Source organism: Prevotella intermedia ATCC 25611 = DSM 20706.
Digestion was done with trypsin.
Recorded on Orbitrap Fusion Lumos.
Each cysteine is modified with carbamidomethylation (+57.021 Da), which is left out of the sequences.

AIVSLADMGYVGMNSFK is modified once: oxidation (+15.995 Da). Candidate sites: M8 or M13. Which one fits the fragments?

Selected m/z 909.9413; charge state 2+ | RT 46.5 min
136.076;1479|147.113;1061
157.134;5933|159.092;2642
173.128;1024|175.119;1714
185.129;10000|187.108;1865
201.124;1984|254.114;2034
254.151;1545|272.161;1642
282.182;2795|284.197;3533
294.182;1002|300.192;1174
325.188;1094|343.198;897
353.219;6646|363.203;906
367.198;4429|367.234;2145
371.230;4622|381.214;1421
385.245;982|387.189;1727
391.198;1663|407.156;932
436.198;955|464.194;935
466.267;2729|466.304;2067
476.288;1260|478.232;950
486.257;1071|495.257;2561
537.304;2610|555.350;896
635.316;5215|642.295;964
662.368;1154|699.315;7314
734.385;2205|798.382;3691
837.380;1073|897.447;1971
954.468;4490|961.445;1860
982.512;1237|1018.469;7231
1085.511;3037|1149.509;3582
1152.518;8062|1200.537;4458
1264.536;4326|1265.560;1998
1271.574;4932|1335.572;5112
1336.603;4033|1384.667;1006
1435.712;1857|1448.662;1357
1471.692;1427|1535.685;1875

The site is M13, that is, AIVSLADMGYVGM[+15.9949]NSFK. Looking at y6 at 699.315, y7 at 798.382 and y9 at 1018.469, the match is with M13, not with M8.

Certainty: secure
Labelled peaks:
- b2, 185.13
- y6, 699.32
- y9, 1018.47
- b4-H2O, 353.22
- a2, 157.13
- y6-CH4SO, 635.32
- y12, 1335.57
- y12-CH4SO, 1271.57
- b4, 371.23
- y9-CH4SO, 954.47
- y11-CH4SO, 1200.54
- y11, 1264.54
- y7, 798.38
- y10, 1149.51
- b3, 284.20
- y10-CH4SO, 1085.51
- int(IVS-H2O), 282.18
- y4, 495.26
- y7-CH4SO, 734.39
- b5-H2O, 466.30
- int(SL), 201.12
- y8-CH4SO, 897.45
- y14, 1535.69
- int(VS), 187.11
- y8, 961.45
- int(SLAD), 387.19
- int(SLA), 272.16
- int(SLA-H2O), 254.15
- Y immonium, 136.08
- y14-CH4SO, 1471.69
- y3, 381.21
- y13, 1448.66
- int(IVS), 300.19
- y1, 147.11
- int(SL-CO), 173.13
- y13-CH4SO, 1384.67
- y2, 294.18
- y5, 642.30
- y4-NH3, 478.23
- y3-H2O, 363.20
- b6, 555.35